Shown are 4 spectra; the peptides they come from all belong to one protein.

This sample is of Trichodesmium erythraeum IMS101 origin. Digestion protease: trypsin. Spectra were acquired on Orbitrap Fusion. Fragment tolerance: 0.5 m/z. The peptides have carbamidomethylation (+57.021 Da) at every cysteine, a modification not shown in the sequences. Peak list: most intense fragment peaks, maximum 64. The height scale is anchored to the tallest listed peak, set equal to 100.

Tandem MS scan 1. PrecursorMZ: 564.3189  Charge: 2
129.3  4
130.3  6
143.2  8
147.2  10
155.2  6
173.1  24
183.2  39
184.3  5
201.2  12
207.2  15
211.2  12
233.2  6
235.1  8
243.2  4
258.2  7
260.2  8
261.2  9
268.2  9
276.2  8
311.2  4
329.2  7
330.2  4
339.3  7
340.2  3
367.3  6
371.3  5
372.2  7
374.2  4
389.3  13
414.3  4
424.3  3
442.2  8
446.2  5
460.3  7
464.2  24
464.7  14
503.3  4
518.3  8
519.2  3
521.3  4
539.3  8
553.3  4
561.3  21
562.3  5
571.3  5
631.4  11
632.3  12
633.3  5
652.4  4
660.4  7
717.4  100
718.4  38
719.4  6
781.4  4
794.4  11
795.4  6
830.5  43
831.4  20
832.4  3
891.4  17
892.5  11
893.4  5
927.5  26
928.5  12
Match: AEPLGVTALEK (99%)
Annotation: 147.2 (y1), 276.2 (y2), 389.3 (y3), 460.3 (y4), 561.3 (y5), 660.4 (y6), 717.4 (y7), 830.5 (y8), 927.5 (y9), 464.2 (y9(2+)), 201.2 (b2), 258.2 (y2-H2O), 371.3 (y3-H2O), 372.2 (y3-NH3), 442.2 (y4-H2O), 183.2 (b2-H2O), 173.1 (a2), 539.3 (a6), 562.3 (y5 M+1), 718.4 (y7 M+1), 831.4 (y8 M+1), 928.5 (y9 M+1)

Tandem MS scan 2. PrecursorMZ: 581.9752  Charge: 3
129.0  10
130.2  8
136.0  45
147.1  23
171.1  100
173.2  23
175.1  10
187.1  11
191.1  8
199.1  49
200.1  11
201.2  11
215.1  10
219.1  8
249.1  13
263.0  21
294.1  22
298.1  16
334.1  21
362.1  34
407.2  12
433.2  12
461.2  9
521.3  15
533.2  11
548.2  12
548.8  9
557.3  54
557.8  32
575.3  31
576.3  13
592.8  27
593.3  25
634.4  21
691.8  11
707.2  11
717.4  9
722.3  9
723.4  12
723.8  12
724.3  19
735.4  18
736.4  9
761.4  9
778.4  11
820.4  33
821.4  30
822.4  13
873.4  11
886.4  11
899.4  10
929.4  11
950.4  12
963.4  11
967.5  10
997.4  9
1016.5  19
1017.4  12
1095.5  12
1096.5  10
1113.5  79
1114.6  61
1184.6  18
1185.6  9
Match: VVVDM(ox)APSGHTLNLFK (99%)
Annotation: 147.1 (y1), 294.1 (y2), 407.2 (y3), 521.3 (y4), 634.4 (y5), 735.4 (y6), 929.4 (y8), 1016.5 (y9), 1113.5 (y10), 557.3 (y10(2+)), 1184.6 (y11), 592.8 (y11(2+)), 724.3 (y13(2+)), 199.1 (b2), 298.1 (b3), 129.0 (y1-H2O), 171.1 (a2), 717.4 (y6-H2O or b14-NH3(2+)), 736.4 (y6 M+1), 1017.4 (y9 M+1), 1114.6 (y10 M+1), 1185.6 (y11 M+1)

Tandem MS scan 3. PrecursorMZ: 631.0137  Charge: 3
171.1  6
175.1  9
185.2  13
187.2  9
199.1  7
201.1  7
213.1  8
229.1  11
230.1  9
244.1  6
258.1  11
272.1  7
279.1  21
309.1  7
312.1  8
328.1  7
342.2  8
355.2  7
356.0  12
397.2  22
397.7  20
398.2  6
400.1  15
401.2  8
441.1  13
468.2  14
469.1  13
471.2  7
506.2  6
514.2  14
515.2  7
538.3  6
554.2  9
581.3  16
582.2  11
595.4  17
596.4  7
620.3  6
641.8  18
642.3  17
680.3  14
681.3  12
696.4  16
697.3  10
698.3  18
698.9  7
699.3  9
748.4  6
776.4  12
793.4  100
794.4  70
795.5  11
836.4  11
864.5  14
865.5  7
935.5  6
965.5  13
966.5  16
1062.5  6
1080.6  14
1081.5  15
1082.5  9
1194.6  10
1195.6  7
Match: QEDLIVLDTAPTGHLLR (99%)
Annotation: 175.1 (y1), 201.1 (y3(2+)), 538.3 (y4), 595.4 (y5), 696.4 (y6), 793.4 (y7), 864.5 (y8), 965.5 (y9), 1080.6 (y10), 258.1 (b2), 187.2 (b3(2+)), 698.3 (b6), 514.2 (b9(2+)), 1195.6 (b11), 1062.5 (y10-H2O), 356.0 (b3-NH3), 468.2 (b4-H2O), 581.3 (b5-H2O), 680.3 (b6-H2O), 1081.5 (b10-NH3), 596.4 (y5 M+1), 865.5 (y8 M+1), 1082.5 (b10-NH3 M+1)

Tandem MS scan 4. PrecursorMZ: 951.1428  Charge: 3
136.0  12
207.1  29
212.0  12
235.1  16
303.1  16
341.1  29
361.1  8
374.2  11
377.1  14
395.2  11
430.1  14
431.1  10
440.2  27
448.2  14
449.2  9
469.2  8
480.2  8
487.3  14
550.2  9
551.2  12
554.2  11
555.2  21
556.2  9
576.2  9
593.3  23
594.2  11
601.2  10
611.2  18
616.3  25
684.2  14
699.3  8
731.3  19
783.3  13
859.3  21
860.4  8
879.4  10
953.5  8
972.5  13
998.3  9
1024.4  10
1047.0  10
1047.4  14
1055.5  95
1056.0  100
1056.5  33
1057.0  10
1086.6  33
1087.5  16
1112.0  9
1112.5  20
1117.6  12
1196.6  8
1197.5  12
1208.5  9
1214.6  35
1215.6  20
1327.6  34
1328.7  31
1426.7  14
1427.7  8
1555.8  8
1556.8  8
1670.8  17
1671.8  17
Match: SFSGSYIPNEVDEVLQNLKDELAAGR (99%)
Annotation: 303.1 (y3), 374.2 (y4), 487.3 (y5), 616.3 (y6), 731.3 (y7), 859.3 (y8), 430.1 (y8(2+)), 972.5 (y9), 1086.6 (y10), 1214.6 (y11), 1327.6 (y12), 1426.7 (y13), 1555.8 (y14), 1670.8 (y15), 1056.0 (y19(2+)), 1112.5 (y20(2+)), 235.1 (b2), 953.5 (b9), 469.2 (y5-H2O), 1196.6 (y11-H2O), 1197.5 (y11-NH3), 361.1 (b4-H2O), 448.2 (b5-H2O), 611.2 (b6-H2O), 207.1 (a2), 601.2 (a6), 1047.0 (y19-NH3(2+) or y19-H2O(2+)), 136.0 (immonium Y), 860.4 (y8 M+1), 1087.5 (y10 M+1), 1215.6 (y11 M+1), 1328.7 (y12 M+1), 1427.7 (y13 M+1), 1556.8 (y14 M+1), 1671.8 (y15 M+1)

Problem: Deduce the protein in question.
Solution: Arsenite-activated ATPase ArsA (Tery_2327, Q112M5).

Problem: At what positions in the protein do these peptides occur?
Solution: VVVDMAPSGHTLNLFK (141-156), SFSGSYIPNEVDEVLQNLKDELAAGR (181-206), AEPLGVTALEK (291-301), QEDLIVLDTAPTGHLLR (477-493).

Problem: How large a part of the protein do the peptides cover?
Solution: Out of 626 residues, 70; that is 11%.